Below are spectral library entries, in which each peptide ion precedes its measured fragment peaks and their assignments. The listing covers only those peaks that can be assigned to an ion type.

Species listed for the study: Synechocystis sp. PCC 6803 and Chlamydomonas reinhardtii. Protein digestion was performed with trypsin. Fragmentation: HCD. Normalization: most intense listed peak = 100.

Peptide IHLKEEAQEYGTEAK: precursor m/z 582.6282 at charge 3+
129.102 ... 90 <y1-H2O>
130.086 ... 26 <y1-NH3>
136.075 ... 62 <immonium Y>
147.112 ... 36 <y1>
218.150 ... 38 <y2>
223.156 ... 27 <a2>
251.150 ... 100 <b2>
329.181 ... 24 <y3-H2O>
364.234 ... 18 <b3>
475.259 ... 23 <b8 2+>
505.260 ... 75 <y5>
544.931 ... 37 <y14 3+>
668.320 ... 100 <y6>
691.826 ... 22 <y12 2+>
797.366 ... 54 <y7>
821.453 ... 23 <b7>
Est. probability: 99%

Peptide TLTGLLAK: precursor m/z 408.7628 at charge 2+
130.086 ... 3 <y1-NH3>
147.113 ... 6 <y1>
187.144 ... 100 <a2>
215.139 ... 9 <b2>
218.150 ... 9 <y2>
272.160 ... 15 <internal LTG>
331.234 ... 7 <y3>
501.339 ... 10 <y5>
602.385 ... 45 <y6>
Est. probability: 98%